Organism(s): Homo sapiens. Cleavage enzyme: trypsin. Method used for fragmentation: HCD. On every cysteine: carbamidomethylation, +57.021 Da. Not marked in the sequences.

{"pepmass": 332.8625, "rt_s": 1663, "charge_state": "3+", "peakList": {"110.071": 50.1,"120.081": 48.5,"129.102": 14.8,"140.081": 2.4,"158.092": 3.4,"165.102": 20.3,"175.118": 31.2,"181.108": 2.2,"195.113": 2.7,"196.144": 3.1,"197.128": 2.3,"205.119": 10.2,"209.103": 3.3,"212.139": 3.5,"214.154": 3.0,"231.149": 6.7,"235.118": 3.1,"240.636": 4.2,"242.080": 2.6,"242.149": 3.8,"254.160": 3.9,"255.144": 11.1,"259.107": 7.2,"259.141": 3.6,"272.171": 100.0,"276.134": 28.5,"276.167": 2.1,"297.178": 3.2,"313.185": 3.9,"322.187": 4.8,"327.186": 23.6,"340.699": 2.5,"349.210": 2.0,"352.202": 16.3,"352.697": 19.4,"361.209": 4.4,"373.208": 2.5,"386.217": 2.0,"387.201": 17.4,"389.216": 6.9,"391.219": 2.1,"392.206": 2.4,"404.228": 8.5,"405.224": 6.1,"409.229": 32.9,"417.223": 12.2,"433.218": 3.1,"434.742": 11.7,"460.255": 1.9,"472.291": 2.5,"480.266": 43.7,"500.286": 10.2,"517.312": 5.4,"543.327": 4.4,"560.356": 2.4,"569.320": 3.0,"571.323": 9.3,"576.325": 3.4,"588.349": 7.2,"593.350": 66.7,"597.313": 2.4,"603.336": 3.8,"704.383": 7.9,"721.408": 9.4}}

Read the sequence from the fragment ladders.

Precursor: m/z 332.8625; charge: 3+; neutral mass: 995.566 Da.

Stepping through the y ions from the C-terminus, beginning from water plus a proton (19.018):
y1 175.118: +156.100 = R
y2 272.171: +97.053 = P
y3 409.229: +137.058 = H
y4 480.266: +71.037 = A
y5 593.350: +113.084 = L/I
y6 721.408: +128.058 = Q
What remains between the final y ion and the whole peptide (MH+)? 275.16 = a gap (could be F + K, in either order)

b ladder (N-terminus first), start = proton (1.007):
b2 276.167: +275.160 = a gap (could be F + K, in either order)
b3 404.228: +128.061 = Q
b4 517.312: +113.084 = L/I
b5 588.349: +71.037 = A
MH+ - H2O - last b ion: 390.21 = unidentified residues

What the steps support is {275.160}QLAHPR; they leave the rest open. L is written for L/I.

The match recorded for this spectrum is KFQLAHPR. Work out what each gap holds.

Gap 275.160 -> KF (275.163)
Calculated mass 995.566 Da; observed 995.566 Da.

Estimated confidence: 0.99
Peak labels: 110.071 imm. H | 120.081 imm. F | 158.092 y(1)-17 | 175.118 y(1) | 181.108 internal-AH-28 | 205.119 y(3)^2+ | 209.103 internal-AH | 214.154 internal-QL-28 | 235.118 internal-HP | 240.636 y(4)^2+ | 242.149 internal-QL | 254.160 y(2)-18 | 255.144 y(2)-17 | 259.141 b(2)-17 | 272.171 y(2) | 276.134 internal-FQ | 276.167 b(2) | 297.178 y(5)^2+ | 313.185 internal-QLA | 322.187 internal-LAH | 327.186 parent-17^3+ | 352.697 y(6)-17^2+ | 361.209 y(6)^2+ | 386.217 b(3)-18 | 387.201 b(3)-17 | 389.216 internal-FQL | 391.219 y(3)-18 | 392.206 y(3)-17 | 404.228 b(3) | 409.229 y(3) | 434.742 y(7)^2+ | 460.255 internal-FQLA | 480.266 y(4) | 500.286 b(4)-17 | 517.312 b(4) | 560.356 a(5) | 571.323 b(5)-17 | 576.325 y(5)-17 | 588.349 b(5) | 593.350 y(5) | 704.383 y(6)-17 | 721.408 y(6)